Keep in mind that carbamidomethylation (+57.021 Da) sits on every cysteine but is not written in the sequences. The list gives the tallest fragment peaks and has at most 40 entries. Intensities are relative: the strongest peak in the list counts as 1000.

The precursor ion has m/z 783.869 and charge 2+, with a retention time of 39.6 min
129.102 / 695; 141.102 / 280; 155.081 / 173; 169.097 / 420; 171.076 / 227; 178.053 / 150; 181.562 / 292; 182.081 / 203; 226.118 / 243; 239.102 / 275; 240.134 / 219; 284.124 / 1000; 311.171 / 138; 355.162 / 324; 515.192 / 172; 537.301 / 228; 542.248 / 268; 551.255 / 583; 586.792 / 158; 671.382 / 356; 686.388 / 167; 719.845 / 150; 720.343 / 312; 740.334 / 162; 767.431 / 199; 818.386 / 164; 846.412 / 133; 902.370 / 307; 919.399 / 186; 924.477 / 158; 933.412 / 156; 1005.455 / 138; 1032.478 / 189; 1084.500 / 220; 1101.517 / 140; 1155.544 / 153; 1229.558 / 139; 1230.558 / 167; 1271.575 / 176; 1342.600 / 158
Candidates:
- GAPADACSTAQKAVGY	90%
Modifications: only the fixed ones | Protein's organism: Homo sapiens | Measured neutral mass: 1565.723 Da | Peptide ends: one end was not made by the enzyme
Identified fragments: 182.081: y_1+; 239.102: y_2+; 537.301: y_5+; 924.477: y_9+; 1084.500: y_10+; 1155.544: y_11+; 226.118: b_3+; 902.370: b_10+; 1229.558: b_13+; 240.134: int(APA); 284.124: int(PAD); 355.162: int(APAD); 515.192: int(PADAC); 1230.558: b_13+ 13C

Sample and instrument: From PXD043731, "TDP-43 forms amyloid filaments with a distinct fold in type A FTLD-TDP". In terms of species, the sample is from Homo sapiens. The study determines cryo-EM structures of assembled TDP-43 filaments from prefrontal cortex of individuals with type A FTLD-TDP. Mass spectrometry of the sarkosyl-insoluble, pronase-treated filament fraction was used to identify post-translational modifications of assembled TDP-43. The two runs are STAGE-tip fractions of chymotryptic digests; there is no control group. The enzyme used for digestion was chymotrypsin. Spectra were recorded on Orbitrap Eclipse using HCD fragmentation.